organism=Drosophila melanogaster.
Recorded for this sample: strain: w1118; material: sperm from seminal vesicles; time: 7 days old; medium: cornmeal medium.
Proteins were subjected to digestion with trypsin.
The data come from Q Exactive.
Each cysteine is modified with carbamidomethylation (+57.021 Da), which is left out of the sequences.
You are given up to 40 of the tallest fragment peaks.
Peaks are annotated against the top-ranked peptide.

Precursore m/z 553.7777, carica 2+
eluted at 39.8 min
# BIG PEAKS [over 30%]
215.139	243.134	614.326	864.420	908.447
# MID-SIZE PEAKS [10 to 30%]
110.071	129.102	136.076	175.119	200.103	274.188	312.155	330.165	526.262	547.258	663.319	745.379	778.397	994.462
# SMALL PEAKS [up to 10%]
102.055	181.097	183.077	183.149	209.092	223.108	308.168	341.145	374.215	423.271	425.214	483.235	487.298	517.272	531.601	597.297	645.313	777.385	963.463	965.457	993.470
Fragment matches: y1+ = 175.119; y2+ = 274.188; y4+ = 517.272; y5+ = 614.326; y6+ = 777.385; y7+ = 864.420; y8+ = 993.470; b2+ = 243.134; b3+ = 330.165; y5-NH3+ = 597.297; b3-H2O+ = 312.155; a2+ = 215.139; PNE internal = 341.145; imm(E) = 102.055; imm(Y) = 136.076
Proposed peptides: {"LESYPNEVR": 0.99}
PTMs: none | Precursor error: +0.4 ppm | Explained intensity: 59% | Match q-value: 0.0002 | Residues the ladder does not order: N6-E7
Likely co-fragmented peptide: AQYEEIAQR (2+), giving b2+ = 200.103; y3+ = 374.215; y4+ = 487.298; y6+ = 745.379; y7+ = 908.447